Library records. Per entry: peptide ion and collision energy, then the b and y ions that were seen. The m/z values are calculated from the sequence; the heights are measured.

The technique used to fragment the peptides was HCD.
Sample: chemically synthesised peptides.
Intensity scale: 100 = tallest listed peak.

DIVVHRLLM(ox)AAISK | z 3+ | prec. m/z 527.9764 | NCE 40
```text
147.113   66 <y1>;
229.118   87 <b2>;
234.145   100 <y2>;
328.187   20 <b3>;
347.229   19 <y3>;
360.711   5 <b6++>;
417.253   4 <b7++>;
418.266   9 <y4>;
427.255   2 <b4>;
473.795   6 <b8++>;
489.303   9 <y5>;
509.808   6 <y9++>;
547.313   18 <b9++>;
578.337   29 <y10++>;
582.832   15 <b10++>;
618.350   6 <b11++>;
627.871   24 <y11++>;
677.405   16 <y12++>;
720.415   2 <b6>;
946.583   2 <b8>
```

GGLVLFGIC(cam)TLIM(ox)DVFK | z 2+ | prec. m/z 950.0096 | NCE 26
```text
147.113   5 <y1>;
228.134   32 <b3>;
294.181   15 <y2>;
327.203   55 <b4>;
393.250   4 <y3>;
440.287   43 <b5>;
508.277   9 <y4>;
571.783   2 <y9++>;
587.355   32 <b6>;
628.325   1 <y10++>;
644.377   19 <b7>;
655.312   21 <y5>;
656.836   2 <y11++>;
730.370   16 <y12++>;
757.461   19 <b8>;
768.396   20 <y6>;
786.912   24 <y13++>;
836.446   6 <y14++>;
881.480   11 <y7>;
917.491   5 <b9>;
921.499   1 <y16++>;
982.528   19 <y8>;
1018.539   3 <b10>;
1131.623   5 <b11>;
1142.558   67 <y9>;
1244.707   4 <b12>;
1255.642   19 <y10>;
1312.664   100 <y11>;
1391.743   2 <b13>;
1459.732   69 <y12>;
1506.770   1 <b14>;
1572.816   27 <y13>;
1605.838   2 <b15>
```

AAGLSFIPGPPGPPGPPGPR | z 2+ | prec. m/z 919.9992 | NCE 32
```text
200.103   2 <b3>;
313.187   2 <b4>;
400.219   1 <b5>;
513.280   11 <y11++>;
541.791   2 <y12++>;
547.287   6 <b6>;
590.317   5 <y13++>;
646.859   2 <y14++>;
660.372   2 <b7>;
774.426   2 <y8>;
928.500   3 <y10>;
1025.553   6 <y11>;
1082.574   5 <y12>;
1179.627   100 <y13>;
1292.711   5 <y14>;
1439.779   2 <y15>;
1526.811   2 <y16>
```

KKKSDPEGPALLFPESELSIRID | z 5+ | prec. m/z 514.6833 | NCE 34
```text
129.102   46 <b2++>;
134.045   18 <y1>;
247.129   7 <y2>;
257.197   4 <b2>;
294.179   3 <b5++>;
302.177   3 <y5++>;
358.719   1 <y6++>;
403.230   31 <y3>;
435.738   14 <b8++>;
484.264   8 <b9++>;
516.314   39 <y4>;
519.783   59 <b10++>;
576.325   80 <b11++>;
579.804   27 <y10++>;
587.351   8 <b5>;
603.346   100 <y5>;
632.867   70 <b12++>;
653.338   7 <y11++>;
684.404   4 <b6>;
706.401   45 <b13++>;
716.430   24 <y6>;
813.446   6 <b7>;
819.448   4 <b15++>;
845.473   7 <y7>;
862.965   3 <b16++>;
870.468   6 <b8>;
927.486   3 <b17++>;
932.505   30 <y8>;
1038.558   4 <b10>;
1061.547   13 <y9>;
1151.642   4 <b11>;
1158.600   6 <y10>;
1264.726   3 <b12>
```